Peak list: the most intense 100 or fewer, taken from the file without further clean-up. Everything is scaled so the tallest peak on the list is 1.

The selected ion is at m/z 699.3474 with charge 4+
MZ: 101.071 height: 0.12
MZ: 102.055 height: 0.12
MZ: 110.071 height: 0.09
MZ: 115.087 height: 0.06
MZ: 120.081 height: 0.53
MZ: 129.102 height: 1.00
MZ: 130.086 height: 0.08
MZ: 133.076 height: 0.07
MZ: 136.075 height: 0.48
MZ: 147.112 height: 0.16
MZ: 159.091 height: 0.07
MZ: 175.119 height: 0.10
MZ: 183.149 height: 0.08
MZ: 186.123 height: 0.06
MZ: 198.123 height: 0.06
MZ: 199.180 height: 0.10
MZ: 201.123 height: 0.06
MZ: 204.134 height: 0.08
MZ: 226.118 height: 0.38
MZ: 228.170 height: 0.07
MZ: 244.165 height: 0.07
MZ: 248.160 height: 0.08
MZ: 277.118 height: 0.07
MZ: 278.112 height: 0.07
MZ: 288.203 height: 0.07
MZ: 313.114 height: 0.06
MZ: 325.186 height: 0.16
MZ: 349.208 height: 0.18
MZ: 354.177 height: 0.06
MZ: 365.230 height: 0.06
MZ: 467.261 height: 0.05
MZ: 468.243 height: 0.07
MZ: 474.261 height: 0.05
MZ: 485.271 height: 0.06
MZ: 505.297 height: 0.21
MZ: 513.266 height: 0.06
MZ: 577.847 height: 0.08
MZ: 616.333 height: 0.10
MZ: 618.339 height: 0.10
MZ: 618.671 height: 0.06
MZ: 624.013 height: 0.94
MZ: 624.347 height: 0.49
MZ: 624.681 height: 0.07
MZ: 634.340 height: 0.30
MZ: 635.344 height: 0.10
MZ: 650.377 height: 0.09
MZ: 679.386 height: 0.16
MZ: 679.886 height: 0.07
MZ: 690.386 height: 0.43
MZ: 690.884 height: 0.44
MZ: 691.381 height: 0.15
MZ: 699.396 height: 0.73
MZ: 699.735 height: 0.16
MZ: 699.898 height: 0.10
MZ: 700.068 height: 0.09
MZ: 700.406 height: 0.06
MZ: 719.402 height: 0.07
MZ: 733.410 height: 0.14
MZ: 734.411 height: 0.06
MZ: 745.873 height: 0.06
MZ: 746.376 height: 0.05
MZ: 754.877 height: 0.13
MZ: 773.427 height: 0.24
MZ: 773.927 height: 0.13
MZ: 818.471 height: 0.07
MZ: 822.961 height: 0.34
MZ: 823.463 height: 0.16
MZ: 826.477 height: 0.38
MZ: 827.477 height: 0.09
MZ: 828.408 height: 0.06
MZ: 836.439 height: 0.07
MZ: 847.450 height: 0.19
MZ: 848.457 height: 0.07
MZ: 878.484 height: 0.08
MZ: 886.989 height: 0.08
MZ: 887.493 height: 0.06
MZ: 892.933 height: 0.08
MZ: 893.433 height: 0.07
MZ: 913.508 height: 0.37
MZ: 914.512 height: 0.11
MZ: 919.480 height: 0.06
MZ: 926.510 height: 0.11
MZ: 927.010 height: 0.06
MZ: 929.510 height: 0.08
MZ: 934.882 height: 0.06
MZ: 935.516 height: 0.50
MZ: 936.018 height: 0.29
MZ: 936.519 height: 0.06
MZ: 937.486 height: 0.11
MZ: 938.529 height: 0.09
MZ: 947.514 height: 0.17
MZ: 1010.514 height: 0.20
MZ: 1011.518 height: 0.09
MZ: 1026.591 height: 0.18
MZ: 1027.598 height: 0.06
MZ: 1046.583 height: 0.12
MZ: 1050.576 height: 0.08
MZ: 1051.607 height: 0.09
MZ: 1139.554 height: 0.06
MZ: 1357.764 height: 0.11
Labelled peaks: imm(Q) 101.071 | imm(E) 102.055 | imm(H) 110.071 | imm(F) 120.081 | y1-H2O 129.102 | y1-NH3 130.086 | imm(Y) 136.075 | y1 147.112 | imm(W) 159.091 | y2 248.160 | y3 349.208 | b3 365.230 | y5 505.297 | y6-H2O 616.333 | y6 634.340 | y6 isotope 635.344 | b5 650.377 | y7 733.410 | y7 isotope 734.411 | b14-H2O(2+) 745.873 | b14-H2O(2+) isotope 746.376 | b14(2+) 754.877 | b15(2+) 828.408 | b7 836.439 | y8 847.450 | y8 isotope 848.457 | b16(2+) 892.933 | b16(2+) isotope 893.433 | b8-H2O 919.480 | b8 937.486 | y9 1010.514 | y9 isotope 1011.518 | b9 1050.576 | y10 1139.554
Proposed peptides:
- KHVWVGETIN[Deamidated]GGTQFEYNVEGVTTK, 95%
Modified residues: deamidation on N10; Calculated monoisotopic mass: 2793.3610 Da; Precursor error: -0.2 ppm; Explained intensity: 34%; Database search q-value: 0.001; Stretches of unproven order: K1-V3, W4-V5, G6-E7, N10-Q14, G21-V22

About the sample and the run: The enzyme used for digestion was trypsin. Analysis was carried out on Q Exactive HF-X.